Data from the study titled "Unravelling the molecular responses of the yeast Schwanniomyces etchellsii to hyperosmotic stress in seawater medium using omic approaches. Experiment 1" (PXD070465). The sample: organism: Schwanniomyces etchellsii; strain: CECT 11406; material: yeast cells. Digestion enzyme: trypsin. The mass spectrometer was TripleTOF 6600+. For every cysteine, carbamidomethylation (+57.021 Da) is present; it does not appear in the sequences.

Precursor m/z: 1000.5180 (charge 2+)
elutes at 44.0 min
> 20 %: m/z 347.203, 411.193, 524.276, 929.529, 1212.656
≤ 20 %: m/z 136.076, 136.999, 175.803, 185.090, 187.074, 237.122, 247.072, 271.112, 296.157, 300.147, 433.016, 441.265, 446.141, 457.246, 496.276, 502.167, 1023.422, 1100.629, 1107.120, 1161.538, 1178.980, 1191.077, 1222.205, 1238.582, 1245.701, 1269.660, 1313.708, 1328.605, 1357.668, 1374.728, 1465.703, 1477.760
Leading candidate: (-17.03)-QIGEIYTPWPSWVITAR
Estimated confidence: 0.90
Mass error: +0.5 ppm
Share of listed intensity explained: 46%
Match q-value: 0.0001
Observed mass: 1999.021 Da
Residues the ladder does not order: Q1-E4, P8-W9, P10-I14, T15-R17
Labelled peaks: 136.076 is immonium Y | 187.074 is GE internal | 347.203 is y3 | 411.193 is b4 | 524.276 is b5 | 929.529 is y8 | 1212.656 is y10 | 1238.582 is b11-NH3 | 1313.708 is y11